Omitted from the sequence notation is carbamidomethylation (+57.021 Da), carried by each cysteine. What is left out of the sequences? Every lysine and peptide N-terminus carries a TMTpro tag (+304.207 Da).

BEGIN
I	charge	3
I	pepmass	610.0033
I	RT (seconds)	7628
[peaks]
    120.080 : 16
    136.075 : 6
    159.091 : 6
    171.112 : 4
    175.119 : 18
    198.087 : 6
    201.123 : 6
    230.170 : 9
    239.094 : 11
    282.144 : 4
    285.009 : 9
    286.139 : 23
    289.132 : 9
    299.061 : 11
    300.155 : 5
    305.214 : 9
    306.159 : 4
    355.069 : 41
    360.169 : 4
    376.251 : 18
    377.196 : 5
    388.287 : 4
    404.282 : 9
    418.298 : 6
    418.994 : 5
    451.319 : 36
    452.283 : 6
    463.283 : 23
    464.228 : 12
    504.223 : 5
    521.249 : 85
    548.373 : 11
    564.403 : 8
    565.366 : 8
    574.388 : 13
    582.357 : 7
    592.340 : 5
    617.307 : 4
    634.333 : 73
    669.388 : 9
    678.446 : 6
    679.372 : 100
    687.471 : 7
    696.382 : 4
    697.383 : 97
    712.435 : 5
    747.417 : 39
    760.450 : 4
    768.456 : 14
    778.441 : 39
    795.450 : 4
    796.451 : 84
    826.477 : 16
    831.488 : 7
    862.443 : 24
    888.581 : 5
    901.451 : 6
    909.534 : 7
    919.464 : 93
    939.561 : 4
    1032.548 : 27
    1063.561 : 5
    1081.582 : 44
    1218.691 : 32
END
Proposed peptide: ASFSVLGDILGSAMR (confidence 0.99)
PTMs: only the fixed ones
Formula: C74[13C]7H135N19[15N]2O24S
Theoretical neutral mass: 1826.9885 Da
Error: -0.2 ppm
Explained intensity: 74%
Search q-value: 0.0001
Protein: Alpha-2-macroglobulin (A2M, Q7SIH1)
Position in protein: 983-997
Species: Bos taurus
Observed mass: 1826.988 Da
Annotated peaks:
immonium F: 120.080
internal LG: 171.112
y1: 175.119
internal LGD: 286.139
y2-17: 289.132
intact tag: 305.214
y2: 306.159
y3-17: 360.169
b1: 376.251
y3: 377.196
b2: 463.283
y4: 464.228
y5-17: 504.223
y5: 521.249
a3: 582.357
b3-18: 592.340
y6-17: 617.307
y6: 634.333
a4: 669.388
b4-18: 679.372
b4: 697.383
y7: 747.417
a5: 768.456
b5-18: 778.441
b5: 796.451
y8: 862.443
y9-18: 901.451
b6: 909.534
y9: 919.464
y10: 1032.548
b8: 1081.582

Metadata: The biological source of the sample is Mus musculus. Sample details: material: chondrocytes; extract: total protein (unenriched); fraction: 12. The digest was prepared with trypsin. The instrument used was Orbitrap Fusion Lumos.